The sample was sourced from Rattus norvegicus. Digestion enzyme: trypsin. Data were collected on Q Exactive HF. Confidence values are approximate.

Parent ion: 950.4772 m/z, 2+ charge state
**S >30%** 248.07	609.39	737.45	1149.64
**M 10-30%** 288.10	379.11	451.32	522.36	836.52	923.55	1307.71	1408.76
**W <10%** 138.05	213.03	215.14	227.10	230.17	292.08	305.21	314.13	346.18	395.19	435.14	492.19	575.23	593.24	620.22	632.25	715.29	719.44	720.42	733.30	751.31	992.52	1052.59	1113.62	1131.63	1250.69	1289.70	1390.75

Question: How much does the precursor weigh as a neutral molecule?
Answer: Using (m/z − 1.00728) × 2, the mass is 1898.940 Da.

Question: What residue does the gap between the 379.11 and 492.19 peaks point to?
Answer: Observed 113.08, residue mass 113.08, matched to leucine or isoleucine (L/I).

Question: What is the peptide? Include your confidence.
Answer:
* SC[+57.0215]MLTGTPESVQSAK[+304.2071] [secure]

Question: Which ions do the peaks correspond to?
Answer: 215.14 internal LT; 227.10 internal PE; 248.07 b2; 292.08 internal C[+57.0215]M; 305.21 whole tag; 314.13 internal PES; 346.18 internal MLT; 379.11 b3; 451.32 y1; 492.19 b4; 522.36 y2; 575.23 b5-H2O; 593.24 b5; 609.39 y3; 632.25 b6-H2O; 719.44 y4-H2O; 720.42 y4-NH3; 733.30 b7-H2O; 737.45 y4; 751.31 b7; 836.52 y5; 923.55 y6; 1052.59 y7; 1131.63 y8-H2O; 1149.64 y8; 1250.69 y9; 1289.70 y10-H2O; 1307.71 y10; 1390.75 y11-H2O; 1408.76 y11

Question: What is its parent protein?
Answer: Far upstream element-binding protein 1 (Fubp1, Q32PX7), residues 142 to 156.

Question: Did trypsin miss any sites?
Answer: Zero.

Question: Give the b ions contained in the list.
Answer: b2, b3, b4, b5 and b7.

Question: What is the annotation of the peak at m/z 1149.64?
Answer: The peak at m/z 1149.64 belongs to y8, i.e. the last 8 residues (PESVQSAK), charge 1+.